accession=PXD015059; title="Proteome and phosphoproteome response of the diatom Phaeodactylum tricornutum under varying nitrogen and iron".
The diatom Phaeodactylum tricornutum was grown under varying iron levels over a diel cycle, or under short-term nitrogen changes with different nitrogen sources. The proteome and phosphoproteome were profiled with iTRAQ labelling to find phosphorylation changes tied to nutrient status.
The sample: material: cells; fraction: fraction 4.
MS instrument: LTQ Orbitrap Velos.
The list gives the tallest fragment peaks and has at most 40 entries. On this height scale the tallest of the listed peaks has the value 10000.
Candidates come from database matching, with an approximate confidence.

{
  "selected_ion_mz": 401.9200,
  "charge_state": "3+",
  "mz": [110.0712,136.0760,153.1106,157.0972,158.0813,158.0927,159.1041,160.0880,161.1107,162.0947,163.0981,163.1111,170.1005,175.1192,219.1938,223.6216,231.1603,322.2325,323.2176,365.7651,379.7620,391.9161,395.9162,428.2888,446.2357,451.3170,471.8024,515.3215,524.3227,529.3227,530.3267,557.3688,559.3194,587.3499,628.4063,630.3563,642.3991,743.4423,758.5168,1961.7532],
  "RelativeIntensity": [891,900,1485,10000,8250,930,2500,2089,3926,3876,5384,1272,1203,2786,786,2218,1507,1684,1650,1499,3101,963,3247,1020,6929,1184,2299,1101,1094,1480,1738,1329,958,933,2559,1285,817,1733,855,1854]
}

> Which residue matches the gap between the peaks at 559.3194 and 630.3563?
The spacing of 71.0369 matches alanine (A), whose residue mass is 71.0371.

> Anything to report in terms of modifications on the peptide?
Yes. On the peptide: an iTRAQ 8-plex tag on the N-terminus.

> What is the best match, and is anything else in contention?
1. (itraq8)-RLALPSSR 99%

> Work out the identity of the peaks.
446.2357 [y4]; 395.9162 [prec-H2O(3+)]; 379.7620 [b4(2+)]; 175.1192 [y1]; 628.4063 [b3-NH3]; 471.8024 [b6(2+)]; 223.6216 [y4(2+)]; 743.4423 [y7]; 323.2176 [b3(2+)]; 231.1603 [b1(2+)]; 557.3688 [b2-NH3]; 630.3563 [y6]; 515.3215 [b7(2+)]; 428.2888 [b5(2+)]; 559.3194 [y5]; 158.0927 [y1-NH3]; 758.5168 [b4]

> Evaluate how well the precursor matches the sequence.
The calculated m/z comes out at 401.9207, for an error of -1.7 ppm.

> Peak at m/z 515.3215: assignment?
The signal at m/z 515.3215 is annotated b7(2+): the first 7 residues (RLALPSS), charge 2+.